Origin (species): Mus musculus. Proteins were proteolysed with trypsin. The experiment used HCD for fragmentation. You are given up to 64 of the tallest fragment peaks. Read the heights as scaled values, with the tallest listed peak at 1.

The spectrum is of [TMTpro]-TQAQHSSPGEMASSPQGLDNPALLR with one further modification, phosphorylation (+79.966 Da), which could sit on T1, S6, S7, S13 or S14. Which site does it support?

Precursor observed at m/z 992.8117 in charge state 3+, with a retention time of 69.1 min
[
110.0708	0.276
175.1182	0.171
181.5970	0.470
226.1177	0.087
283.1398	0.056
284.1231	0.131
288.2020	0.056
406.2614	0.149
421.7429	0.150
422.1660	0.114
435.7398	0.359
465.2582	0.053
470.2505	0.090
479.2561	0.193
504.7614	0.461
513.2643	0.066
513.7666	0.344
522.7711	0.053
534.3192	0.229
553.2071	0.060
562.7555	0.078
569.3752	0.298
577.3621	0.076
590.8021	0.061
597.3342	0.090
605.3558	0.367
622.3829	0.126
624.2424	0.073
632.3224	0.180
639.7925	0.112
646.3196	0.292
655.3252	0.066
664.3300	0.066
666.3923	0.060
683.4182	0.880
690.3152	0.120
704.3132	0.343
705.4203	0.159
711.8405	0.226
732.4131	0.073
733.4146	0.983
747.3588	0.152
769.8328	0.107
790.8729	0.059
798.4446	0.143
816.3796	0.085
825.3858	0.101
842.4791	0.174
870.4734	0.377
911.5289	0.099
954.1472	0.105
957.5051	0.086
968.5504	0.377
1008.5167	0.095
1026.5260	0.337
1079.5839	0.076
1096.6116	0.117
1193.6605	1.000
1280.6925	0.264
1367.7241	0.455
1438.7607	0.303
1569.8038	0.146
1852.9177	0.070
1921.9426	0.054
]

The ions b6^2 at 479.2561 and b6 at 957.5051 fit S7 and not S6. The site that agrees with b3 at 605.3558, b4 at 733.4146 and b5 at 870.4734 is S7 and not T1. The signal assigned to b10^2 at 704.3132, y13 at 1367.7241 and y14 at 1438.7607 is compatible with S7 and not with S13. Modified at S7: [TMTpro]-TQAQHSS[Phospho]PGEMASSPQGLDNPALLR.

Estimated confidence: near certain, 99%
Labelled peaks: 175.1182 y1, 288.2020 y2, 569.3752 y5, 683.4182 y6, 798.4446 y7, 911.5289 y8, 968.5504 y9, 1096.6116 y10, 1193.6605 y11, 597.3342 y11^2, 1280.6925 y12, 1367.7241 y13, 1438.7607 y14, 1569.8038 y15, 1852.9177 y18, 406.2614 b1, 534.3192 b2, 605.3558 b3, 733.4146 b4, 870.4734 b5, 435.7398 b5^2, 957.5051 b6, 479.2561 b6^2, 562.7555 b7^2, 639.7925 b9^2, 704.3132 b10^2, 769.8328 b11^2, 666.3923 y6-NH3, 1079.5839 y10-NH3, 1921.9426 y19-H3PO4, 470.2505 b6-H2O^2, 1026.5260 b7-H3PO4, 513.7666 b7-H3PO4^2, 590.8021 b9-H3PO4^2, 655.3252 b10-H3PO4^2, 577.3621 a3, 705.4203 a4, 842.4791 a5, 226.1177 internal PQ, 283.1398 internal PQG, 284.1231 internal PGE, 110.0708 imm H